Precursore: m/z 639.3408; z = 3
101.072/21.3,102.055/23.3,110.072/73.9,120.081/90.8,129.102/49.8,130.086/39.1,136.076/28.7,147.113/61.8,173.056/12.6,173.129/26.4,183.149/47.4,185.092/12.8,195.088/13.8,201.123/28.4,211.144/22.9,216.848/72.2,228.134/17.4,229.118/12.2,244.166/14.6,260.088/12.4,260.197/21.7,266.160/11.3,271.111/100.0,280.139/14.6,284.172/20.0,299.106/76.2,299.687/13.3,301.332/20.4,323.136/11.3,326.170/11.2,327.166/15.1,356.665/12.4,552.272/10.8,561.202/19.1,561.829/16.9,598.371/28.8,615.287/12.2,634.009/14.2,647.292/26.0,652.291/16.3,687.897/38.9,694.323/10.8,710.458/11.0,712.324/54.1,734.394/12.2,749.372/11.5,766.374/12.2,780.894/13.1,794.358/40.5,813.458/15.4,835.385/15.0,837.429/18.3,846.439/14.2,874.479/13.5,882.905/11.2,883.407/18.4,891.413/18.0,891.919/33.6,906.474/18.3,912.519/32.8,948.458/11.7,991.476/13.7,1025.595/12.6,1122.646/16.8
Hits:
1) AAHGYFFPISDHVLTLK [99%]
Mods: none
Molecular formula: C92H134N22O23
Theoretical neutral mass: 1914.9992 Da
Error: +0.7 ppm
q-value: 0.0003
Protein match: Regulator of G-protein signaling 7 (Rgs7, O54829)
Position in protein: 86-102
Protein's organism: Mus musculus
Neutral mass: 1915.001 Da
Termini: one end was not made by the enzyme
Residues the ladder does not order: A1-H3, G4-F6, S10-D11, H12-T15
Ion assignments: 110.072: immonium H; 120.081: immonium F; 129.102: y(1)-H2O; 130.086: y(1)-NH3; 136.076: immonium Y; 147.113: y(1); 260.197: y(2); 280.139: b(3); 561.829: y(10)++; 647.292: b(6); 710.458: y(6); 794.358: b(7); 891.413: b(8); 912.519: y(8); 1025.595: y(9); 1122.646: y(10)

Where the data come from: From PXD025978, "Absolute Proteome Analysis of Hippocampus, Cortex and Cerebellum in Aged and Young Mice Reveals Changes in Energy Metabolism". The sample analysed here came from Mus musculus. Sample conditions: strain: C57BL/10J; extract: SDS lysate, MED FASP LysC and trypsin digest. The enzyme used for digestion was trypsin. Data were collected with HCD fragmentation on Q Exactive HF.